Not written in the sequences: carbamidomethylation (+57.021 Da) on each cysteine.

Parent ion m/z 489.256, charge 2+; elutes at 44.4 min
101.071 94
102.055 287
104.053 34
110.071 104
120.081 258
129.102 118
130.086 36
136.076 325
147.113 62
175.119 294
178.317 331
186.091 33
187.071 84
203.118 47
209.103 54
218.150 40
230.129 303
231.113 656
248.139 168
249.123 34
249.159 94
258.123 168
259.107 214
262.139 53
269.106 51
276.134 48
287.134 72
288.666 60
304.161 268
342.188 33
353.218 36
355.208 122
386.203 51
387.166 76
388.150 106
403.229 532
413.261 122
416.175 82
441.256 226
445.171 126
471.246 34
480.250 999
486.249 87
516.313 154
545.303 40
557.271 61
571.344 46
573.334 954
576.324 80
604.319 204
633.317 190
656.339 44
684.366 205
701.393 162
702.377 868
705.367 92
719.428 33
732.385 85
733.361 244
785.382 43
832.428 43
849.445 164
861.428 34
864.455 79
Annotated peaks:
101.07  a(1)
102.06  imm. E
120.08  imm. F
175.12  y(1)
187.07  internal EG
248.14  a(2)
258.12  b(2)-H2O
259.11  b(2)-NH3
276.13  b(2)
287.13  y(2)-NH3
304.16  y(2)
386.20  y(3)-NH3
387.17  b(3)-H2O
388.15  b(3)-NH3
403.23  y(3)
445.17  b(4)-NH3
480.25  p-H2O²⁺
516.31  y(4)
557.27  b(5)-H2O
573.33  y(5)
656.34  b(6)-H2O
684.37  y(6)-H2O
702.38  y(6)
785.38  b(7)-H2O
849.45  y(7)
Call: QFEGLVER
Probability: 0.99
Elemental formula: C43H68N12O14 | Monoisotopic mass: 976.4978 Da | Matched intensity: 58% | Bond coverage: 7 of 7 | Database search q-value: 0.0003 | Observed mass: 976.497 Da | Residues whose order the peaks leave open: none

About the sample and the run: Experimental condition: organism: Homo sapiens; method: Orbitrap Fusion Lumos, trypsin digest, EThcD. Protease: trypsin. Tandem mass spectra were obtained by HCD.